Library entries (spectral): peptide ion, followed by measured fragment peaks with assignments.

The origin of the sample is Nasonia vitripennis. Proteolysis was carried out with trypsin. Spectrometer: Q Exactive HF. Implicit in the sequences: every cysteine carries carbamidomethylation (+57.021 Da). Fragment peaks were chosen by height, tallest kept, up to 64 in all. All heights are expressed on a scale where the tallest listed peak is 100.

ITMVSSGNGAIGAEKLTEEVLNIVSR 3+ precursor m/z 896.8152
ion 187.144: 19 a2, ion 197.128: 29 b2-H2O, ion 200.139: 7,
ion 201.123: 8, ion 203.121: 18 MV-CO internal, ion 215.139: 28 b2,
ion 223.107: 23, ion 231.116: 8 MV internal, ion 233.096: 11 TM internal,
ion 262.148: 9 y2, ion 283.146: 9, ion 297.155: 24,
ion 328.168: 48 b3-H2O, ion 346.179: 15 b3, ion 361.219: 8 y3,
ion 375.225: 10, ion 410.238: 8, ion 417.256: 10 a4,
ion 445.250: 10 b4, ion 522.293: 12, ion 588.352: 12 y5,
ion 701.433: 19 y6, ion 763.913: 9, ion 764.416: 13,
ion 772.421: 65, ion 800.508: 11 y7, ion 811.966: 42,
ion 829.460: 16 y15^2, ion 832.437: 7, ion 877.498: 11 y16-NH3^2,
ion 886.001: 13 y16^2, ion 888.447: 7, ion 898.440: 41,
ion 909.469: 9, ion 929.552: 13 y8, ion 950.033: 12 y18^2,
ion 1006.547: 14, ion 1035.568: 24 y20^2, ion 1058.589: 16 y9,
ion 1059.574: 8, ion 1079.077: 31 y21^2, ion 1079.581: 48 y21^2 iso1,
ion 1085.544: 9, ion 1113.598: 10 y22-H2O^2, ion 1114.084: 16 y22-NH3^2,
ion 1117.577: 9, ion 1122.600: 100 y22^2, ion 1134.600: 19,
ion 1159.630: 26 y10, ion 1161.616: 7, ion 1163.631: 9 y23-NH3^2,
ion 1172.135: 36 y23^2, ion 1237.653: 28 y24^2, ion 1247.689: 21,
ion 1272.714: 19 y11, ion 1288.191: 10 y25^2, ion 1288.665: 16,
ion 1299.665: 7, ion 1375.732: 11, ion 1400.810: 10 y12,
ion 1446.776: 11, ion 1530.841: 7, ion 1543.829: 17,
ion 1657.904: 17 y15
Confidence: confident

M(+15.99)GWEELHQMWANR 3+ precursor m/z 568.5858
ion 120.081: 33, ion 127.086: 7, ion 129.102: 26,
ion 130.065: 7, ion 130.086: 8, ion 136.075: 14,
ion 141.102: 11, ion 147.112: 14, ion 157.133: 4,
ion 159.091: 18 imm W, ion 169.097: 14, ion 173.128: 6,
ion 175.119: 14 y1, ion 183.149: 9, ion 185.165: 7,
ion 186.123: 100, ion 199.180: 4, ion 201.123: 12,
ion 211.107: 4, ion 211.143: 5, ion 214.118: 37,
ion 215.140: 8, ion 228.134: 11, ion 231.111: 5,
ion 233.164: 18, ion 254.092: 9, ion 261.159: 10,
ion 327.202: 13, ion 347.229: 5, ion 360.199: 7 y3,
ion 471.720: 8 y7^2, ion 507.259: 9, ion 518.252: 5,
ion 528.265: 4 y8^2, ion 539.321: 5, ion 546.278: 14 y4,
ion 547.258: 7, ion 558.824: 6, ion 559.300: 6,
ion 559.793: 4, ion 583.268: 8, ion 620.347: 5,
ion 648.295: 6 y10-H2O^2, ion 649.334: 5, ion 652.404: 8,
ion 657.306: 7 y10^2, ion 677.316: 14 y5, ion 683.304: 4,
ion 704.335: 8, ion 707.376: 17, ion 778.852: 4 y12^2,
ion 779.358: 5 y12^2 iso1, ion 783.845: 5, ion 805.378: 26 y6,
ion 808.421: 41, ion 810.411: 8, ion 862.544: 5,
ion 876.418: 24, ion 903.499: 5, ion 908.448: 12,
ion 921.505: 73, ion 942.432: 7 y7, ion 1023.488: 4,
ion 1030.558: 7
Confidence: confident

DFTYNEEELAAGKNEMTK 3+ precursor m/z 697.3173
ion 147.113: 8 y1, ion 175.087: 9, ion 175.119: 6,
ion 178.065: 4, ion 217.097: 6, ion 228.136: 3,
ion 235.107: 100 a2, ion 237.123: 19 TY-CO internal, ion 244.092: 7 NE internal,
ion 244.164: 6, ion 248.159: 8 y2, ion 259.093: 3 EE internal,
ion 263.102: 24 b2, ion 265.118: 5 TY internal, ion 278.112: 4 YN internal,
ion 289.096: 10, ion 318.145: 5, ion 346.138: 13 b3-H2O,
ion 364.149: 10 b3, ion 373.134: 5 NEE internal, ion 379.203: 4 y3,
ion 472.251: 7, ion 481.212: 3, ion 502.174: 5 NEEE internal,
ion 531.789: 3 y10^2, ion 622.285: 9 y5, ion 650.326: 4,
ion 660.824: 5 y12^2, ion 686.306: 4, ion 688.360: 3,
ion 688.851: 6, ion 691.332: 4, ion 691.652: 3,
ion 692.342: 5, ion 716.348: 3 y13-H2O^2, ion 716.846: 3 y13-H2O^2 iso1,
ion 725.346: 9 y13^2, ion 750.385: 4 y6, ion 773.370: 4 y14-H2O^2,
ion 773.855: 5 y14-NH3^2, ion 782.367: 29 y14^2, ion 807.401: 24 y7,
ion 860.436: 4 y8-H2O, ion 863.899: 17 y15^2, ion 878.438: 30 y8,
ion 905.432: 3, ion 905.911: 4 y16-NH3^2, ion 914.425: 23 y16^2,
ion 915.939: 4, ion 922.488: 6, ion 923.510: 3,
ion 931.459: 3 y9-H2O, ion 949.476: 30 y9, ion 963.504: 3,
ion 989.396: 5, ion 990.395: 10, ion 991.395: 19,
ion 1010.389: 3, ion 1062.562: 13 y10, ion 1104.488: 5,
ion 1191.596: 9 y11, ion 1320.644: 7 y12, ion 1321.631: 5,
ion 1449.697: 4 y13
Confidence: confident